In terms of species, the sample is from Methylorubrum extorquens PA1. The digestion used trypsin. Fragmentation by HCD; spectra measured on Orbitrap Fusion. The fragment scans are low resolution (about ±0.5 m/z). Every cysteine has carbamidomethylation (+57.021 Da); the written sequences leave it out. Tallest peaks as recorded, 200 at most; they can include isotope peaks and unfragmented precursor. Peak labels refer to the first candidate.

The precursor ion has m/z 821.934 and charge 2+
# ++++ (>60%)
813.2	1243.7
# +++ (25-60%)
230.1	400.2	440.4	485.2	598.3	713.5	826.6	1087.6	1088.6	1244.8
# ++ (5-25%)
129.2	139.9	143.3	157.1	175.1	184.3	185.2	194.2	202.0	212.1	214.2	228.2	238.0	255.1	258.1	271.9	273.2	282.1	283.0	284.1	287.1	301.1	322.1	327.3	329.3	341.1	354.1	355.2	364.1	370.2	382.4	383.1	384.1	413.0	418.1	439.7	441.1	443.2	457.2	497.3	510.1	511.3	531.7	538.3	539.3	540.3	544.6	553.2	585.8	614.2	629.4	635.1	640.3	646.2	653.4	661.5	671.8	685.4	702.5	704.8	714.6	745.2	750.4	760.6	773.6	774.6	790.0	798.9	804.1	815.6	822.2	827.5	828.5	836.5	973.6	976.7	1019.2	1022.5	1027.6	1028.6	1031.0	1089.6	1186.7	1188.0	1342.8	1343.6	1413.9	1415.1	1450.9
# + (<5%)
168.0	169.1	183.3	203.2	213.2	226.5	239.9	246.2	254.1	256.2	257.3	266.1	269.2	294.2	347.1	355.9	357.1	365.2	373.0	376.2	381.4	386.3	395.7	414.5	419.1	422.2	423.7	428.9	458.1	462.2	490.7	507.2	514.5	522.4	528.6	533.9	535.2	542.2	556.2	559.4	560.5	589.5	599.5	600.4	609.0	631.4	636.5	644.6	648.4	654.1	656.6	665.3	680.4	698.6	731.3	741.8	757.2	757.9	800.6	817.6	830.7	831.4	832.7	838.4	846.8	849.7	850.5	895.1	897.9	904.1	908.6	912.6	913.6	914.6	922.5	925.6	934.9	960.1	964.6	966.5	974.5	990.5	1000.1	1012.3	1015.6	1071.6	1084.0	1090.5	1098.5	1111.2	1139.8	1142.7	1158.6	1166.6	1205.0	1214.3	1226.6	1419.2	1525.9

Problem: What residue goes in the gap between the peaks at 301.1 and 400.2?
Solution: Gap: 99.1 | Match: valine (V) | Residue mass: 99.1

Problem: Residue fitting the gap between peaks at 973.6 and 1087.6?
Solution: The difference is 114.0, which corresponds to asparagine (N), residue mass 114.0.

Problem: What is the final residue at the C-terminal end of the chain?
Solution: Arginine [R].

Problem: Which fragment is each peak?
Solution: 175.1: y1 | 485.2: y3 | 598.3: y4 | 713.5: y5 | 826.6: y6 | 973.6: y7 | 1087.6: y8 | 544.6: y8²⁺ | 1186.7: y9 | 1243.7: y10 | 1342.8: y11 | 671.8: y11²⁺ | 1413.9: y12 | 230.1: b2 | 301.1: b3 | 400.2: b4 | 457.2: b5 | 817.6: b8 | 1158.6: b11 | 212.1: b2-H2O | 283.0: b3-H2O | 383.1: b4-NH3 | 440.4: b5-NH3 | 538.3: b6-H2O | 1027.6: b10-H2O | 1028.6: b10-NH3 | 202.0: a2 | 273.2: a3 | 813.2: p-H2O²⁺ | 384.1: b4-NH3 13C | 714.6: y5 13C | 827.5: y6 13C | 974.5: y7 13C | 1088.6: y8 13C | 1244.8: y10 13C | 1343.6: y11 13C | 1415.1: y12 13C

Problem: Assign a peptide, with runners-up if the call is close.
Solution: QTAVGVNFIDIYFR
Reliability: very high

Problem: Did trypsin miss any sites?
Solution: No missed sites.

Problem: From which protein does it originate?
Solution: Quinone oxidoreductase (BK022_09555, A0A1S1P6A5), residues 34 to 47; it is shared, with other genes numbering 2.